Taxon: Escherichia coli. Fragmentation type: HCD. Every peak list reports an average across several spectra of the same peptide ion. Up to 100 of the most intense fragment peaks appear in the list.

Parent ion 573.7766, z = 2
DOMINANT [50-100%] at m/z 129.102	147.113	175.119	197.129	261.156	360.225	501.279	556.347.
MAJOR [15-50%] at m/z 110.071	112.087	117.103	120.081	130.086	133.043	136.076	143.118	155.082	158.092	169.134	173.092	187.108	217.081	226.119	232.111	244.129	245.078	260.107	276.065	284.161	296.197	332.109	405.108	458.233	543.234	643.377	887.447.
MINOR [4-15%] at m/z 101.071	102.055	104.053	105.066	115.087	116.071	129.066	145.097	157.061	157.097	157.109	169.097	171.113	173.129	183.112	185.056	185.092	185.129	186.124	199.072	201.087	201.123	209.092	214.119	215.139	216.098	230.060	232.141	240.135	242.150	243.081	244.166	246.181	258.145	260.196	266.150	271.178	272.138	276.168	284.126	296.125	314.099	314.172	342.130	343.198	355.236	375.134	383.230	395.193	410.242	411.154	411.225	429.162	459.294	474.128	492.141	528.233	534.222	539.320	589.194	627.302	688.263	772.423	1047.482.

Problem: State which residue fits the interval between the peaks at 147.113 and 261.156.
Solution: The interval measures 114.043 and matches asparagine (N), residue mass 114.043.

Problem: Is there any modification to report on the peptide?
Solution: Yes, it has carbamidomethylation on C2.

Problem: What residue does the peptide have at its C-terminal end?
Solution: The residue is lysine (K).

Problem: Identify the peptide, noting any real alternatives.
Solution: {"VC(cam)DESPVVNK": "99%"}

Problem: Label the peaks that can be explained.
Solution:
imm(E): 102.055
y1-H2O: 129.102
y1-NH3: 130.086
imm(C(cam)): 133.043
y1: 147.113
a2: 232.111
y2-NH3: 244.129
b2: 260.107
y2: 261.156
int. SPV-H2O: 266.150
int. SPV: 284.161
int. PVV: 296.197
int. DES-H2O: 314.099
int. DES: 332.109
y3-NH3: 343.198
y3: 360.225
b3: 375.134
int. SPVV: 383.230
int. C(cam)DE: 405.108
int. PVVN: 410.242
int. DESP: 429.162
y4: 459.294
int. C(cam)DES: 492.141
y5-NH3: 539.320
y5: 556.347
y6: 643.377
b6: 688.263
y7: 772.423
y8: 887.447
y9: 1047.482

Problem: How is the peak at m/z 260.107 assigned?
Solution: The peak at m/z 260.107 is the ion b2, which here means the first 2 residues (VC), charge 1+.